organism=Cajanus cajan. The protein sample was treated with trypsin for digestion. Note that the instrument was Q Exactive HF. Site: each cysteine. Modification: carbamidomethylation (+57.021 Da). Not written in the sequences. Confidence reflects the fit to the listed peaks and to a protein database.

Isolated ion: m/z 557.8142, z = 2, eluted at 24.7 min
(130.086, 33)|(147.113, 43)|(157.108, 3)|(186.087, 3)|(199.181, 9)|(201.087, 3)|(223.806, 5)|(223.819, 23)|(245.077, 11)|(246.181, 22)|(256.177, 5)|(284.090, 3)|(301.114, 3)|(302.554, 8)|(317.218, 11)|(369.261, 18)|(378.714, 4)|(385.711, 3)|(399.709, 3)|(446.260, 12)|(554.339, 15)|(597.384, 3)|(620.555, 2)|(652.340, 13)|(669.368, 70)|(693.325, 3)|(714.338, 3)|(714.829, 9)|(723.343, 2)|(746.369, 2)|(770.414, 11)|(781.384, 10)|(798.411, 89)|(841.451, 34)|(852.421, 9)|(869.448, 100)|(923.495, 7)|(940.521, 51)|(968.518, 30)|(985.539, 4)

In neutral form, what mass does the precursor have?
Subtract 1.00728 from the m/z and multiply the result by 2: 1113.614 Da.

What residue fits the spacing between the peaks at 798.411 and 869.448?
The spacing comes out at 71.037. That corresponds to alanine (A), residue mass 71.037.

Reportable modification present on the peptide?
No, there is none to report.

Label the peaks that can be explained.
147.113 y1, 246.181 y2, 317.218 y3, 446.260 y4, 746.369 y7, 256.177 b2, 369.261 b3, 554.339 b5, 669.368 b6, 798.411 b7, 399.709 b7++, 869.448 b8, 968.518 b9, 130.086 y1-NH3, 652.340 b6-NH3, 781.384 b7-NH3, 852.421 b8-NH3, 770.414 a7, 841.451 a8, 940.521 a9, 186.087 int(GQ), 201.087 int(EA), 245.077 int(DE), 301.114 int(GQD)

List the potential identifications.
RVIGQDEAVK
Assignment confidence: 99%

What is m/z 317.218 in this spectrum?
Peak m/z 317.218 -> y3: the last 3 residues (AVK), charge 1+.